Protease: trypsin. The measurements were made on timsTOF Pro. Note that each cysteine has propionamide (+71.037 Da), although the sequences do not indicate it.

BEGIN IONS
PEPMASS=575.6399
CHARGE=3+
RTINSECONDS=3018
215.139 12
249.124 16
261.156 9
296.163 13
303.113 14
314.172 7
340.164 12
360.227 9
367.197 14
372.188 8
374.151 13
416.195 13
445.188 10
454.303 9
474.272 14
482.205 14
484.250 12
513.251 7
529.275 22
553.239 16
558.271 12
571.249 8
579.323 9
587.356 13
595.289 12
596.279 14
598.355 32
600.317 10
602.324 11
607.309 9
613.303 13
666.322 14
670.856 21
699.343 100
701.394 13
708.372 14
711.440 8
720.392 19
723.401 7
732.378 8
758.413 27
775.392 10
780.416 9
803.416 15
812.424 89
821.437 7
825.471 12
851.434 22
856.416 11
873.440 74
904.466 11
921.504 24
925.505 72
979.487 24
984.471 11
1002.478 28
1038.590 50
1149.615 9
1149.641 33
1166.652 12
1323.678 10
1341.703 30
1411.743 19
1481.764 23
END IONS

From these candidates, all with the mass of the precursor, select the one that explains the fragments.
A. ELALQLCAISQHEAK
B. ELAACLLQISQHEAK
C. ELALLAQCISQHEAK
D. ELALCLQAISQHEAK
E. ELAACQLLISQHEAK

E
Tally of matched b and y ions: 5 for A, 7 for B, 5 for C, 5 for D and 9 for E.

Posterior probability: 0.99
Fragment assignments: 215.139: a2, 296.163: b3-18, 314.172: b3, 367.197: b4-18, 374.151: int. ACQ, 416.195: int. CQL, 445.188: int. AACQ, 484.250: y4, 595.289: y5-17, 670.856: y11^2+, 699.343: y6, 812.424: y7, 925.505: y8, 1038.590: y9, 1149.615: y10-17, 1166.652: y10, 1323.678: y11-17, 1411.743: y12